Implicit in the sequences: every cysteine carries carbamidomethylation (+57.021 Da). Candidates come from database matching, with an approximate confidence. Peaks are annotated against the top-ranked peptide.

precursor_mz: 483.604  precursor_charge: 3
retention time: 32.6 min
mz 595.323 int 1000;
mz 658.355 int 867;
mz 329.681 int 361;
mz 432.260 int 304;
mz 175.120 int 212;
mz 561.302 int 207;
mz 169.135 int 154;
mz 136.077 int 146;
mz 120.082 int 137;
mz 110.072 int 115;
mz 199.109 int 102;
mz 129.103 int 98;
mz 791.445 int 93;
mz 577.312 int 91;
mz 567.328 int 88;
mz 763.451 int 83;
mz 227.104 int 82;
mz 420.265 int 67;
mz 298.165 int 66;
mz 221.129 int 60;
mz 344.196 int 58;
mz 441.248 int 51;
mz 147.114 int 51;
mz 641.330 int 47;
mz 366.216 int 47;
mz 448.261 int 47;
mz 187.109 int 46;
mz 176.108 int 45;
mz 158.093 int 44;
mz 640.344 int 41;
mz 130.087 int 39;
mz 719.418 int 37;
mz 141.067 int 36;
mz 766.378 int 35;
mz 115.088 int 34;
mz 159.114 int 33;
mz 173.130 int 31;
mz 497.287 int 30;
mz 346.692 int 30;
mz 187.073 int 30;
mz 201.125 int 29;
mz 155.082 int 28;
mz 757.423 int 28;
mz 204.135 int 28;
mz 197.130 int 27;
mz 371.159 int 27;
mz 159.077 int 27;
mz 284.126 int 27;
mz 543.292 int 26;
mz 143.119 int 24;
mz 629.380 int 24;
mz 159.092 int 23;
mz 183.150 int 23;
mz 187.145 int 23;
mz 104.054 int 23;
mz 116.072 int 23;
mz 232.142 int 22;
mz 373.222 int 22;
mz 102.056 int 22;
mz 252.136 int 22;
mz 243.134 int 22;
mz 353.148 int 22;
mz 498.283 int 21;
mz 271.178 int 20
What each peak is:
m/z 175.120: y1
m/z 432.260: y4
m/z 561.302: y5
m/z 658.355: y6
m/z 329.681: y6++
m/z 757.423: y7
m/z 344.196: b4
m/z 441.248: b5
m/z 221.129: b5++
m/z 595.323: b7
m/z 298.165: b7++
m/z 346.692: b8++
m/z 791.445: b9
m/z 158.093: y1-NH3
m/z 271.178: y2-NH3
m/z 543.292: y5-H2O
m/z 640.344: y6-H2O
m/z 641.330: y6-NH3
m/z 577.312: b7-H2O
m/z 567.328: a7
m/z 763.451: a9
m/z 141.067: SA-H2O internal
m/z 155.082: PG internal
m/z 159.077: SA internal
m/z 169.135: PV-CO internal
m/z 173.130: SI-CO internal
m/z 187.073: EG internal
m/z 197.130: PV internal
m/z 199.109: PE-CO internal
m/z 201.125: SI internal
m/z 227.104: PE internal
m/z 252.136: PPG internal
m/z 284.126: PEG internal
m/z 371.159: PEGS internal
m/z 448.261: PPGPV internal
m/z 102.056: immonium E
Peptide matches:
#1 KGSAPPGPVPEGSIR (0.99)
Chemical formula: C63H105N19O20
Explained intensity: 78%

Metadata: Origin (species): Homo sapiens. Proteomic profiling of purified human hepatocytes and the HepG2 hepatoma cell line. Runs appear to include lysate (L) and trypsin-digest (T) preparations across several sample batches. Conditions of this sample: method: Q Exactive, LC-MS/MS. Peptide fragmentation: HCD.